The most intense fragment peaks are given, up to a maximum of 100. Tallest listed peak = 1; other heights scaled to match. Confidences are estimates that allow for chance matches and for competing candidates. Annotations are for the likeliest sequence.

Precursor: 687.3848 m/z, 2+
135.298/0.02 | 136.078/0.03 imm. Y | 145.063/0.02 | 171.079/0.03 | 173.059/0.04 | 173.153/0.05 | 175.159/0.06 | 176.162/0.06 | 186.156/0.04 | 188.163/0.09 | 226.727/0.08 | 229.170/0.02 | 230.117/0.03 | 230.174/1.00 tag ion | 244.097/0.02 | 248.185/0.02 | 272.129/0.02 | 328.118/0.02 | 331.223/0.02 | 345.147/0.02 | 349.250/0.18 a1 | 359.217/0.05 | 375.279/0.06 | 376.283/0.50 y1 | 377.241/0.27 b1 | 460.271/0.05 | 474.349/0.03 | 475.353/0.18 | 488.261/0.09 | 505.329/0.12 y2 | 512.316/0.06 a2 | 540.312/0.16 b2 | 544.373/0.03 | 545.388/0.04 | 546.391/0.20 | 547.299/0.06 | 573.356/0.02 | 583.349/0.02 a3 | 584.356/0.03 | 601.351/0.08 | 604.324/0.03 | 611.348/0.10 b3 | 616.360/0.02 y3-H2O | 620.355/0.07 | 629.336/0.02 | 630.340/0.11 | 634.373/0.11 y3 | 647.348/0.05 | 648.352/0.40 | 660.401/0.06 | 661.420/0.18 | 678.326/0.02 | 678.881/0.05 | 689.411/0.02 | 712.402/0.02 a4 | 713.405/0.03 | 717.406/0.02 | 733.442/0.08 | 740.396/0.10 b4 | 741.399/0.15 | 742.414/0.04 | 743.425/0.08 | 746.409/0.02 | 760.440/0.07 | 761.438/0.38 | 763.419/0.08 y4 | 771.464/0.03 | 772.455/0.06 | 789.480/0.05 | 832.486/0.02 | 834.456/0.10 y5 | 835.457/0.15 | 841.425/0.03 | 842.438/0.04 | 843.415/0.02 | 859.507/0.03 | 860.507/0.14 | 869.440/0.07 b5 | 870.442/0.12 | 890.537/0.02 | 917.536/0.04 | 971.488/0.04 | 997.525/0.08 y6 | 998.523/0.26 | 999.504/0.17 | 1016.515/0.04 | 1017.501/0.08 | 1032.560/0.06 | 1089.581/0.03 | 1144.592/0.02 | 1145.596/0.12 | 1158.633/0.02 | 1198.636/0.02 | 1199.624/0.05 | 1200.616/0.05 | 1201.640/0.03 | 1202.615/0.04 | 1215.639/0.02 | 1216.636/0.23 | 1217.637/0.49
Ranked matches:
1. [TMT6plex]-FYAEEEK[TMT6plex]: 99%
PTMs: a TMT 6/10/11-plex tag on the N-terminus and a TMT 6/10/11-plex tag on K7
Elemental formula: C58[13C]8H98N10[15N]2O19
Explained intensity: 33%
Bond coverage: 6 of 6
Residues whose order the peaks leave open: none

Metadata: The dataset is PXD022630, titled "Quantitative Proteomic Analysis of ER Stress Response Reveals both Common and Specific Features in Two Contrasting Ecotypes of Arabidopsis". Species of origin: Arabidopsis thaliana. The protease used was trypsin. Data were collected with HCD fragmentation on Q Exactive.